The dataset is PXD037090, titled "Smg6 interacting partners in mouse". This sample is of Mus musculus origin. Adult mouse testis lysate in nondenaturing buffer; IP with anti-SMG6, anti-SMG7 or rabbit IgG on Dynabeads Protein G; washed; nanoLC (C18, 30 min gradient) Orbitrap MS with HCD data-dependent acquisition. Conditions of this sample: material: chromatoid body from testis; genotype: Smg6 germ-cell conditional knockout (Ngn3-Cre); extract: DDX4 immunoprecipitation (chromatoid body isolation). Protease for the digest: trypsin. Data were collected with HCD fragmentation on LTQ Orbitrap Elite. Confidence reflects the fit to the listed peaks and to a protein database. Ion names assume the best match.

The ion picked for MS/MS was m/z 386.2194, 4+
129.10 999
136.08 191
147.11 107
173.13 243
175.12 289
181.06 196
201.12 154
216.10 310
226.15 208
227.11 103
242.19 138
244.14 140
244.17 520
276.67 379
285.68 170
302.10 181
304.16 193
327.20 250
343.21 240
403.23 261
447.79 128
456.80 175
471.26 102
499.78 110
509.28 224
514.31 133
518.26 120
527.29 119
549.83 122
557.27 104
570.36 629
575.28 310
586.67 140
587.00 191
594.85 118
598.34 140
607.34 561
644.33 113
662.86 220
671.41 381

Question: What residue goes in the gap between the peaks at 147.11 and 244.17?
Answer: gap=97.06; residue=proline (P); residue mass=97.05

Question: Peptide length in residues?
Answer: 14 residues long.

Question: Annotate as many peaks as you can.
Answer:
147.11: y1 +K
244.17: y2 +P
570.36: y5 +PTK
285.68: y5^2+
671.41: y6 +T
456.80: y8^2+ +LK
514.31: y9^2+ +D
343.21: y9^3+
549.83: y10^2+ +A
607.34: y11^2+ +D
201.12: b2 +IS
129.10: y1-H2O
226.15: y2-H2O
327.20: y6-H2O^2+
447.79: y8-H2O^2+
598.34: y11-H2O^2+
662.86: y12-NH3^2+
173.13: a2
216.10: int. SQ
242.19: int. LK
302.10: int. DAD

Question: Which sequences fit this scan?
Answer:
1. ISQDADLKTPTKPK, probability 0.99

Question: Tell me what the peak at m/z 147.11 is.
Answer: m/z 147.11 corresponds to y1, i.e. the last residue (K), charge 1+.